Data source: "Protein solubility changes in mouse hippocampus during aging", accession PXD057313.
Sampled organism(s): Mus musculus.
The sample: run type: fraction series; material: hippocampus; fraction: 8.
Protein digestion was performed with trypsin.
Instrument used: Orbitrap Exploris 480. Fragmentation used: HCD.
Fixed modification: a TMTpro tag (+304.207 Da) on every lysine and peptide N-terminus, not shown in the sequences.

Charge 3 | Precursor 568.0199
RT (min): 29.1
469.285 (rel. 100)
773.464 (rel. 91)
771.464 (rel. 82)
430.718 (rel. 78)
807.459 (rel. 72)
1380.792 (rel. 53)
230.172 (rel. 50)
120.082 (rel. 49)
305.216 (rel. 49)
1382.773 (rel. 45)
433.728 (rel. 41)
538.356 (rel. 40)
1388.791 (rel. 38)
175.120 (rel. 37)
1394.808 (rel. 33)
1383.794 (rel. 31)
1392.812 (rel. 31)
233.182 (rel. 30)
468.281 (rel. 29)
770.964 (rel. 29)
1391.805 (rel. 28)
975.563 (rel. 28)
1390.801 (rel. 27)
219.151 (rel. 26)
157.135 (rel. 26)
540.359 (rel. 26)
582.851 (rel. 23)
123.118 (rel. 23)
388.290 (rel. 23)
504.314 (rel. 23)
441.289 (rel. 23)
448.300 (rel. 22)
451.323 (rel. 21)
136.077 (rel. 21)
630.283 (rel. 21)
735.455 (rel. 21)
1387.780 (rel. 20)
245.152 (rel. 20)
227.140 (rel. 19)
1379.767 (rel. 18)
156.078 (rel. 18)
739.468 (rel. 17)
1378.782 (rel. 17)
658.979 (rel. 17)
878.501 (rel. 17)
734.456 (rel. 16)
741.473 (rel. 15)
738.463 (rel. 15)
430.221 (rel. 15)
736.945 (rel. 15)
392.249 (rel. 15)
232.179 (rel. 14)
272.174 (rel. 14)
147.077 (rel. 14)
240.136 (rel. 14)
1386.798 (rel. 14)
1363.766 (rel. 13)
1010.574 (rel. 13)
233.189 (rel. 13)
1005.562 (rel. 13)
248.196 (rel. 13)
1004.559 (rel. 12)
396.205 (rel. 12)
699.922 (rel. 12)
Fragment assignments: 807.459 -> y5, 305.216 -> intact tag, 538.356 -> y2, 582.851 -> b6^2, 448.300 -> b3^2, 878.501 -> y6, 392.249 -> b1
Possible peptides:
* SKAPGDKS (90%)
Mass error: +8.0 ppm; Explained intensity: 13%; Organism: Mus musculus; Measured neutral mass: 1701.038 Da; Stretches of unproven order: P4-D6, K7-S8